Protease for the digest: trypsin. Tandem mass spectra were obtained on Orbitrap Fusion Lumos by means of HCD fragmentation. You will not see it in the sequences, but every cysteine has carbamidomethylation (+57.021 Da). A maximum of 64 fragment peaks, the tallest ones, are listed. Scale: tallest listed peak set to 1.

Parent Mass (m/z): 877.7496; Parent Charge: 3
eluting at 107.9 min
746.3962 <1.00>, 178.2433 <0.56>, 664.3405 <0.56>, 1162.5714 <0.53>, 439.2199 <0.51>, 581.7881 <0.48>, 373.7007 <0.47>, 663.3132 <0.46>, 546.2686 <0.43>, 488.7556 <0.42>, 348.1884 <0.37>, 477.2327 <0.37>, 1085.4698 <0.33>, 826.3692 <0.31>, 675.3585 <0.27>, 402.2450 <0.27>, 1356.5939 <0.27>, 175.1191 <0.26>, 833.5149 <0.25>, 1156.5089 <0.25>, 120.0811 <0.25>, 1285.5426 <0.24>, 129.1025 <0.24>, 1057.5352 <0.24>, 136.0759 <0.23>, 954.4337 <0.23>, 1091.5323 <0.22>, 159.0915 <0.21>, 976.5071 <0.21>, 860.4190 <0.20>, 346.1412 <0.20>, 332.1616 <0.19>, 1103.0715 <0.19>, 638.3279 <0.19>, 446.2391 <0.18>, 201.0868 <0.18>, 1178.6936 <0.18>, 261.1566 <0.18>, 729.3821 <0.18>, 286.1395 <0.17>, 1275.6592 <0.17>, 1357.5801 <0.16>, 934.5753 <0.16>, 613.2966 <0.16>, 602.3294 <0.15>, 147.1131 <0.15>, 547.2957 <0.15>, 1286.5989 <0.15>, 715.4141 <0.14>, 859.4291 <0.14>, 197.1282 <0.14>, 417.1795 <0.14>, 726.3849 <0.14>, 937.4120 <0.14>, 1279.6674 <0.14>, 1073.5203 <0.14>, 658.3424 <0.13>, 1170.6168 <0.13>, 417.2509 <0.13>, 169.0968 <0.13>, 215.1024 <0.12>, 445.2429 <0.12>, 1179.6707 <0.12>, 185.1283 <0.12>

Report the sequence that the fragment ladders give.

The precursor at m/z 877.7496 with charge 3+ has a neutral mass of 2630.227 Da.

We read the y series from the C-terminus, starting from water plus a proton (19.018):
y1 147.1131: +128.0953 = K
y2 261.1566: +114.0435 = N
y3 348.1884: +87.0318 = S
y4 477.2327: +129.0443 = E
y5 663.3132: +186.0805 = W
y6 826.3692: +163.0560 = Y
y7 954.4337: +128.0645 = Q
y8 1085.4698: +131.0361 = M
y9 1156.5089: +71.0391 = A
y10 1285.5426: +129.0337 = E
y11 1356.5939: +71.0513 = A
The last y ion falls 1274.64 short of MH+, which corresponds to a gap (residues unknown)

b-ion ladder, read starting at the N-terminus, from a single proton (1.007):
b? 547.2957: +546.2884 = a gap (residues unknown)
b? 675.3585: +128.0628 = Q
b? 746.3962: +71.0377 = A
b? 976.5071: +230.1109 = a mass that would fit M + V
b? 1091.5323: +115.0252 = D
b? 1162.5714: +71.0391 = A
b? 1275.6592: +113.0878 = L/I

Sequence with mass gaps: {546.2884}QA{230.1109}DALAEAMQYWESNK. Each L may be isoleucine.

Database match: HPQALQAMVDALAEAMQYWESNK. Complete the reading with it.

Gap 546.2884 -> HPQAL (546.291)
Gap 230.1109 -> MV (230.109)
Whole peptide: calculated 2630.226 Da, measured 2630.227.

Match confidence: 0.99
Interpreted peaks: 129.1025 (y1-H2O) | 136.0759 (Y immonium) | 147.1131 (y1) | 159.0915 (W immonium) | 185.1283 (int. AL) | 201.0868 (int. AE) | 215.1024 (int. VD) | 261.1566 (y2) | 286.1395 (int. VDA) | 332.1616 (y5^2) | 346.1412 (int. MVD) | 348.1884 (y3) | 373.7007 (b7^2) | 417.1795 (int. AMVD) | 439.2199 (b8^2) | 477.2327 (y4) | 488.7556 (b9^2) | 546.2686 (b10^2) | 547.2957 (b5) | 581.7881 (b11^2) | 638.3279 (b12^2) | 663.3132 (y5) | 675.3585 (b6) | 746.3962 (b7) | 826.3692 (y6) | 859.4291 (b8-H2O) | 860.4190 (b8-NH3) | 937.4120 (y7-NH3) | 954.4337 (y7) | 976.5071 (b9) | 1073.5203 (b10-H2O) | 1085.4698 (y8) | 1091.5323 (b10) | 1156.5089 (y9) | 1162.5714 (b11) | 1275.6592 (b12) | 1285.5426 (y10) | 1356.5939 (y11)